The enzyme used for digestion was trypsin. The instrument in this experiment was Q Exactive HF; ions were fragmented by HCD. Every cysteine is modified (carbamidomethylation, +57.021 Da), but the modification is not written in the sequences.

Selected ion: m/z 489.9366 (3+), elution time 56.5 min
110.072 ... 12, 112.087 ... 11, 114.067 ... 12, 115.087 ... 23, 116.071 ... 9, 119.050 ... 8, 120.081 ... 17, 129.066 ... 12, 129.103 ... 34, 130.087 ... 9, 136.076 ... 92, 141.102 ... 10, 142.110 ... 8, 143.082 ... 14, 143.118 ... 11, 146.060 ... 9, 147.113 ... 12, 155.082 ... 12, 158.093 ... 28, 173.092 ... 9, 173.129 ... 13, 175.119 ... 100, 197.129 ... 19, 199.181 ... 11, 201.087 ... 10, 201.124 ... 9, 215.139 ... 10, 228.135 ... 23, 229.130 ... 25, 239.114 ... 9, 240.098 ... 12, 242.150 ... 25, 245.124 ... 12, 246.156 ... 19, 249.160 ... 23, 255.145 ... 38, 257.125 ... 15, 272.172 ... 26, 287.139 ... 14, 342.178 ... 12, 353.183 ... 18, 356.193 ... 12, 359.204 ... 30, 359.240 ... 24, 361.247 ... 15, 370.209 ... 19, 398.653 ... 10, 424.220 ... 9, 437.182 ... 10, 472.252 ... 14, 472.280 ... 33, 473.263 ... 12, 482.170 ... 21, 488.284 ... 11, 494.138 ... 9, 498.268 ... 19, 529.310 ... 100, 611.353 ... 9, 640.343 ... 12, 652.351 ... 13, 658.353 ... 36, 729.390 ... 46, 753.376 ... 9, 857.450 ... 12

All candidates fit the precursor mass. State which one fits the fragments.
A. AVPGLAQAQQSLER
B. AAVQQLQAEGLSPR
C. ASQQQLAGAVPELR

B; AAVQQLQAEGLSPR. The counts of b and y ions that match are 1 for A, 12 for B and 2 for C.

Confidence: 99%
Interpreted peaks: 175.119 (y1); 272.172 (y2); 359.204 (y3); 529.310 (y5); 658.353 (y6); 729.390 (y7); 857.450 (y8); 143.082 (b2); 242.150 (b3); 370.209 (b4); 498.268 (b5); 611.353 (b6); 158.093 (y1-NH3); 255.145 (y2-NH3); 342.178 (y3-NH3); 228.135 (y4-NH3++); 640.343 (y6-H2O); 356.193 (y7-H2O++); 353.183 (b4-NH3); 115.087 (a2); 173.092 (int(AE-CO)); 173.129 (int(LS-CO)); 201.087 (int(AE)); 201.124 (int(LS)); 229.130 (int(QQ-CO)); 257.125 (int(QQ)); 112.087 (imm R-NH3)